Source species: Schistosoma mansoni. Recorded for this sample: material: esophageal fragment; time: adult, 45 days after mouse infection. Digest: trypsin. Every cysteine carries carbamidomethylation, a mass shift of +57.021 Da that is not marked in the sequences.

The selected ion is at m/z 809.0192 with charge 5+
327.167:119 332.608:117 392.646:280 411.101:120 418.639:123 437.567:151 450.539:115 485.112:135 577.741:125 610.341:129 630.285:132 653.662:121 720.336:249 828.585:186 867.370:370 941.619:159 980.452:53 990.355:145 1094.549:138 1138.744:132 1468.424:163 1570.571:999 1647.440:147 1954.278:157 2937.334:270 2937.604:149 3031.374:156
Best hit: LAMQEFM[Oxidation]ILPTGASSFTEAMQIGTEVYHNLKAVIKR, low / LAM[Oxidation]QEFMILPTGASSFTEAMQIGTEVYHNLKAVIKR, very low
Observed mass: 4040.060 Da
Fragment assignments (top candidate): 941.619 is y8; 720.336 is b6; 867.370 is b7; 980.452 is b8